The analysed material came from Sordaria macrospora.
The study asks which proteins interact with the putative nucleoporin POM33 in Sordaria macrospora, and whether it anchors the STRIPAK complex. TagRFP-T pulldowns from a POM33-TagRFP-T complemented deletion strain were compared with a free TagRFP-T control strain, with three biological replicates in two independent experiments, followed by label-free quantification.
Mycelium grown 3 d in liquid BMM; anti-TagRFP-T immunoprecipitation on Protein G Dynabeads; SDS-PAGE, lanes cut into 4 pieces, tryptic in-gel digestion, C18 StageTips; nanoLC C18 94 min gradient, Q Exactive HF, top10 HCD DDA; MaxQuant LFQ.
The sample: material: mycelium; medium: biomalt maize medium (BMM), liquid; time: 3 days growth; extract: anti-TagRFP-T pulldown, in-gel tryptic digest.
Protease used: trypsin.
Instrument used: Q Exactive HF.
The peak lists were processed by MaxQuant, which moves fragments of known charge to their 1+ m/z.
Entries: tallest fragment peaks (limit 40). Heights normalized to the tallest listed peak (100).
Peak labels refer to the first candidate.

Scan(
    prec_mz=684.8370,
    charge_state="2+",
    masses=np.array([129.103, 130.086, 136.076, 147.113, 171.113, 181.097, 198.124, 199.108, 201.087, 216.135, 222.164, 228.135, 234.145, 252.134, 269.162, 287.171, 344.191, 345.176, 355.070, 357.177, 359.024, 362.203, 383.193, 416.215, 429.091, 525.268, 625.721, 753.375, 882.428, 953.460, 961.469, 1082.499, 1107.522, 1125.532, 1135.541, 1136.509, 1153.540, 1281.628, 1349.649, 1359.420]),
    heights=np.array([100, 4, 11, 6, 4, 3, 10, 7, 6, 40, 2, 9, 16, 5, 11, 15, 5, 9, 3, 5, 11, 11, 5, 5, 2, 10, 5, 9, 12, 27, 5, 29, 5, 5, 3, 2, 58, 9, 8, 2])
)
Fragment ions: 147.113 (y1+ +K), 234.145 (y2+ +S), 362.203 (y3+ +Q), 525.268 (y4+ +Y), 753.375 (y6+ +S(fo)L), 882.428 (y7+ +E), 953.460 (y8+ +A), 1082.499 (y9+ +E), 1153.540 (y10+ +A), 1281.628 (y11+ +K), 216.135 (b2+ +SK), 287.171 (b3+ +A), 416.215 (b4+ +E), 1135.541 (b10+), 129.103 (y1-H2O+), 130.086 (y1-NH3+), 344.191 (y3-H2O+), 345.176 (y3-NH3+), 1136.509 (y10-NH3+), 198.124 (b2-H2O+), 199.108 (b2-NH3+), 269.162 (b3-H2O+), 201.087 (internal-AE), 136.076 (Imm-Y)
Shortlist:
1. SKAEAES(fo)LYQSK, probability 90%
Modified residues: formylation on S7 | Monoisotopic mass: 1367.6569 Da | Matched intensity: 84% | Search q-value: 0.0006 | Observed mass: 1367.659 Da